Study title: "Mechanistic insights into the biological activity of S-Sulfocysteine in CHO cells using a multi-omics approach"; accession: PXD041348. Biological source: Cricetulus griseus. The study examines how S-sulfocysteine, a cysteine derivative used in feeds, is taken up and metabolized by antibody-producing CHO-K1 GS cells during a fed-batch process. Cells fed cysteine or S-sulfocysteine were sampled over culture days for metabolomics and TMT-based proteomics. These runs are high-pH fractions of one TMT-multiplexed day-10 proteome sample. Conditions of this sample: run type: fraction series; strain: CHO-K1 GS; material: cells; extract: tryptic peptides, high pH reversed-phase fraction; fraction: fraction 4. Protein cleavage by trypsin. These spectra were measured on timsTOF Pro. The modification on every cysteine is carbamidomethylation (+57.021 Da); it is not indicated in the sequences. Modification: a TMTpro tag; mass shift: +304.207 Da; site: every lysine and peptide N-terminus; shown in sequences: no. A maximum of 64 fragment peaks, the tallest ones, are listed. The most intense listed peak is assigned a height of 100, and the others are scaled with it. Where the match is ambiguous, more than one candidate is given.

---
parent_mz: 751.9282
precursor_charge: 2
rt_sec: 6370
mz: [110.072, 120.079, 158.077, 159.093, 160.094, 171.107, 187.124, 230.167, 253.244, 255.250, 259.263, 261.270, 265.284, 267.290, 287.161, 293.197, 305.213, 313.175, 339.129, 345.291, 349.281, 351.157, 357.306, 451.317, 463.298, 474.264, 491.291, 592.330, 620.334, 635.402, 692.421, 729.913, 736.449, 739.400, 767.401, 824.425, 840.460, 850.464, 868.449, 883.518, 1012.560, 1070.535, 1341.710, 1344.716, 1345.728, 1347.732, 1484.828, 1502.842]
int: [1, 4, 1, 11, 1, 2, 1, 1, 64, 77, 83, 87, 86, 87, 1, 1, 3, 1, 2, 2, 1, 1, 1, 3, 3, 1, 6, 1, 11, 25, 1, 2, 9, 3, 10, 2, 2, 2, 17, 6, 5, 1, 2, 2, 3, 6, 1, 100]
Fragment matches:
m/z 451.317: y1 +K
m/z 635.402: y3 +PS
m/z 736.449: y4 +T
m/z 883.518: y5 +F
m/z 1012.560: y6 +E
m/z 491.291: b1 +W
m/z 620.334: b2 +E
m/z 767.401: b3 +F
m/z 868.449: b4 +T
m/z 463.298: a1
m/z 739.400: a3
m/z 1502.842: precursor
m/z 120.079: immonium F
m/z 159.093: immonium W
m/z 305.213: whole tag
Suggested sequence: WEFTPSK
ID confidence: very likely, 90%
Modified residues: only the fixed ones; Cleavages seen: 5 of 6; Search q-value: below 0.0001; Species: Cricetulus griseus